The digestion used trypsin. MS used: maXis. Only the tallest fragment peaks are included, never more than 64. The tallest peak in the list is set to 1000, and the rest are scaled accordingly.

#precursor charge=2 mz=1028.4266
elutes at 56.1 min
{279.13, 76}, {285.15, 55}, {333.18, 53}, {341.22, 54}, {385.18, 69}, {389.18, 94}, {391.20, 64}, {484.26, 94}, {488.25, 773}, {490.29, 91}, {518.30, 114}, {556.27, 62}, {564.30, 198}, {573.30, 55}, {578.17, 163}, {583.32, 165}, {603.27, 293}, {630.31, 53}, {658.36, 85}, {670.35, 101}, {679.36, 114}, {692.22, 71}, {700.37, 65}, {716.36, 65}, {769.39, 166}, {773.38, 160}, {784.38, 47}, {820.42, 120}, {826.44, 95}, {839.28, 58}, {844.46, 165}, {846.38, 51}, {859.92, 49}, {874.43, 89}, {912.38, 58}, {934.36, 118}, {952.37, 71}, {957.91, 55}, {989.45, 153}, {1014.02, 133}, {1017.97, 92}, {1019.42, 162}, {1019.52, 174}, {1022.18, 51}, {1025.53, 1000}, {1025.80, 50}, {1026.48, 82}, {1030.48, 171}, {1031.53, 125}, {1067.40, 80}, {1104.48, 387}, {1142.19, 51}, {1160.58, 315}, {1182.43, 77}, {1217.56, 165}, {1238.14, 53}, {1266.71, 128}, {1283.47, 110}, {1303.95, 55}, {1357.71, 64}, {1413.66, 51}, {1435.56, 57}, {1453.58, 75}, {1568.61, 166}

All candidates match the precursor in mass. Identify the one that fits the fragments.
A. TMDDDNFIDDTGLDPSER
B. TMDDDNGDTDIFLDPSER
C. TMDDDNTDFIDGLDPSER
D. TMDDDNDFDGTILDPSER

A - TMDDDNFIDDTGLDPSER. Matched b and y ions: 19 for A, 9 for B, 11 for C and 9 for D.

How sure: high, 99%
Marked peaks: 391.20 [y3] | 488.25 [y4] | 578.17 [b5] | 603.27 [y5] | 692.22 [b6] | 716.36 [y6] | 773.38 [y7] | 839.28 [b7] | 874.43 [y8] | 912.38 [y16²⁺] | 934.36 [b8-H2O] | 952.37 [b8] | 989.45 [y9] | 1019.42 [precursor-H2O²⁺] | 1067.40 [b9] | 1104.48 [y10] | 1182.43 [b10] | 1217.56 [y11] | 1283.47 [b11] | 1435.56 [b13-H2O] | 1453.58 [b13] | 1568.61 [b14]